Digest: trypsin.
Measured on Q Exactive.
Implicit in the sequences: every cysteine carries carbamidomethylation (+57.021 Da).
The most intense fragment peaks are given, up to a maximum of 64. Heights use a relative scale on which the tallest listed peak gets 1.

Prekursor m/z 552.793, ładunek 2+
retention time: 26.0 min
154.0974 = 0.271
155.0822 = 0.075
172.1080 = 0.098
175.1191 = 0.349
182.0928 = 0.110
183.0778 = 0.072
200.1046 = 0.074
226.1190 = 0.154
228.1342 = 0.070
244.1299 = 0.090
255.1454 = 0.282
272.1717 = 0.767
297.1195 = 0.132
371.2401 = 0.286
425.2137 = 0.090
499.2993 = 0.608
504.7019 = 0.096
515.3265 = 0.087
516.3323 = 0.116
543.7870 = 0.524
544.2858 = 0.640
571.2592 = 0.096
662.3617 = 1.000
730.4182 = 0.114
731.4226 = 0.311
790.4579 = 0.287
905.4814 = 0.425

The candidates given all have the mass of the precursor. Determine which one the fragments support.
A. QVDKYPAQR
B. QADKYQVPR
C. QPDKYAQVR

QADKYQVPR, choice B. How many b and y ions does each candidate match? 2 for A, 8 for B and 2 for C.

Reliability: firm, 99%
Peak assignments:
mz,ion
172.11,a2
175.12,y1
182.09,b2-H2O
183.08,b2-NH3
200.10,b2
228.13,int QV
244.13,int DK
255.15,y2-NH3
272.17,y2
297.12,b3-H2O
371.24,y3
425.21,b4-H2O
499.30,y4
543.79,prec-H2O++
544.29,prec-NH3++
662.36,y5
790.46,y6
905.48,y7